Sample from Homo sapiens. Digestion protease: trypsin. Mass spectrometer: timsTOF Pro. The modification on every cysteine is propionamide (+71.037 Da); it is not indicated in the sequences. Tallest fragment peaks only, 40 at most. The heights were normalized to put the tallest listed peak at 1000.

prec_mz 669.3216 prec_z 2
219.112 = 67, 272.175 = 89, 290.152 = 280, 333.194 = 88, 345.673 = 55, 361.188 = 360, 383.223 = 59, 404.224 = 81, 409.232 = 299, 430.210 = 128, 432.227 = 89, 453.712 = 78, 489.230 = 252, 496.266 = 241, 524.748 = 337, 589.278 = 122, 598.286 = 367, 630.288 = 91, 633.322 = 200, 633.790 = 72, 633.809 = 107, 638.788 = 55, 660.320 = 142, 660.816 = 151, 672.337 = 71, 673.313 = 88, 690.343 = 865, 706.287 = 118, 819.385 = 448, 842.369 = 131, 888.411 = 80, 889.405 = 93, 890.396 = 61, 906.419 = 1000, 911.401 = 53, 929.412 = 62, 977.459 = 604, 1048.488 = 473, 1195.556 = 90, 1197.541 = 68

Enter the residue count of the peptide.
It contains 13 residues.

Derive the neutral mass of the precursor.
Taking the proton mass 1.00728 off the m/z and then multiplying by 2 gives 1336.629 Da.

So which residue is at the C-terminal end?
R = arginine.

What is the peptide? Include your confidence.
AAFAASEGHSHPR, probability 99%

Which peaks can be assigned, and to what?
219.11 → internal-AF
272.18 → y2
290.15 → b3
333.19 → a4
345.67 → y6^2
361.19 → b4
409.23 → y3
432.23 → b5
453.71 → y8^2
489.23 → y9^2
496.27 → y4
524.75 → y10^2
589.28 → y11-H2O^2
598.29 → y11^2
630.29 → b7-H2O
633.32 → y5
633.81 → y12^2
660.32 → p-H2O^2
660.82 → p-NH3^2
672.34 → y6-H2O
673.31 → y6-NH3
690.34 → y6
819.39 → y7
842.37 → b9
888.41 → y8-H2O
889.41 → y8-NH3
906.42 → y8
911.40 → b10-H2O
929.41 → b10
977.46 → y9
1048.49 → y10
1195.56 → y11

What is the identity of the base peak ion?
The ion y8 accounts for m/z 906.419: the last 8 residues (SEGHSHPR), charge 1+.